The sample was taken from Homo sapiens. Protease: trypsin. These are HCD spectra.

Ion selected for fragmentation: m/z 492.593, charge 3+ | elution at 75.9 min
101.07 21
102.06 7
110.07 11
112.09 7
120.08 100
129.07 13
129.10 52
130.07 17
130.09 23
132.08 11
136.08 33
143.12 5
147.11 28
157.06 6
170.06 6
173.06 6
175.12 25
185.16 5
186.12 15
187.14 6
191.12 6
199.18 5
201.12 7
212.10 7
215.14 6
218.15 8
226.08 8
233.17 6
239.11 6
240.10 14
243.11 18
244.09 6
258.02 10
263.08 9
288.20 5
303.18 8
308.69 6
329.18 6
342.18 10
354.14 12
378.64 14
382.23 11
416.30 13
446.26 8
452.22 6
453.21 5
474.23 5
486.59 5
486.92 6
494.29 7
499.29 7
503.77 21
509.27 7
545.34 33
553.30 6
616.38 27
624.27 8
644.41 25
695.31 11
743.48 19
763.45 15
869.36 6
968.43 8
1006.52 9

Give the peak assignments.
101.07: a1+
102.06: immonium E
112.09: immonium R-NH3
120.08: immonium F
129.07: int. GA
129.10: y1-H2O+
130.09: y1-NH3+
147.11: y1+
173.06: int. N(+0.98)G
239.11: b2-H2O+
240.10: b2-NH3+
243.11: int. QN
244.09: int. N(+0.98)GA
308.69: y5++
342.18: int. QNV
354.14: b3-NH3+
382.23: y6++
416.30: y3+
446.26: y8++
452.22: b4-H2O+
453.21: b4-NH3+
486.59: precursor-H2O+++
486.92: precursor-H2O+++ 13C
503.77: y9++
545.34: y4+
553.30: y10++
616.38: y5+
624.27: b6-H2O+
695.31: b7-H2O+
763.45: y6+
1006.52: y9+

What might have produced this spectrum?
#1 QQNVN(+0.98)GAFAELRK - almost certain, 99%

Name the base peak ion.
The m/z 120.08 peak is immonium F, meaning the immonium ion of phenylalanine.

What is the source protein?
T-cell acute lymphocytic leukemia protein 1 (TAL1, P17542), residues 200 to 212 (not unique: other genes encoding it, 1).